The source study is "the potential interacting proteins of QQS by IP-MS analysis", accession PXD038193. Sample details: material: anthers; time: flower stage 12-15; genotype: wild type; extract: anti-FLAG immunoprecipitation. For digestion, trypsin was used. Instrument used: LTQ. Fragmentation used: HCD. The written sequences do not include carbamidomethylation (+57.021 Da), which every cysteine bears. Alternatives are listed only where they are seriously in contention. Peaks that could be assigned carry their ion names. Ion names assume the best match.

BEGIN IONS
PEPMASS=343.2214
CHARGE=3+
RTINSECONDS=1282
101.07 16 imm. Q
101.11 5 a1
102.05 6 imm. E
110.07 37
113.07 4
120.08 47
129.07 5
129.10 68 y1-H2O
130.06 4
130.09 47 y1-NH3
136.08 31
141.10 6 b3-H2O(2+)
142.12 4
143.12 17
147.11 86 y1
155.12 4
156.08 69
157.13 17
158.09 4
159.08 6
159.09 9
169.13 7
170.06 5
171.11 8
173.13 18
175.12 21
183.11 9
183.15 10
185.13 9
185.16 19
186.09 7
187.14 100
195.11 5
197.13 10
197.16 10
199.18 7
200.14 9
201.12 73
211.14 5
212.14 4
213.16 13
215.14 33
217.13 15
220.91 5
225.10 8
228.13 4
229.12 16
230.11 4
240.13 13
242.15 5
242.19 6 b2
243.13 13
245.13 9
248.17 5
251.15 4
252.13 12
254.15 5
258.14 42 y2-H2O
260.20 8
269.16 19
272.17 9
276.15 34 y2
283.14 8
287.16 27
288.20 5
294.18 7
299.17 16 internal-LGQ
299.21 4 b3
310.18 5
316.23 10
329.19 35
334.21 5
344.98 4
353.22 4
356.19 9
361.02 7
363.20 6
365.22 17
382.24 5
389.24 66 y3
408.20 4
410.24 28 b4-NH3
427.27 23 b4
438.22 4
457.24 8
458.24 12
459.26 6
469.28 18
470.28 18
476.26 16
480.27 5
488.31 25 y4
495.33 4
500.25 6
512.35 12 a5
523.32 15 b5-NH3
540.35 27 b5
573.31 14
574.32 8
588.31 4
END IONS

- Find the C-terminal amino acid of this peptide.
  K, lysine.

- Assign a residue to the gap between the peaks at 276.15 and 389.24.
  Gap: 113.09 | Match: leucine or isoleucine (L/I) | Residue mass: 113.08

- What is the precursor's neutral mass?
  Computed: 1026.642 Da. Method: (m/z − 1.00728) × 3.

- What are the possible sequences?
  KLGQLVLEK, 0.99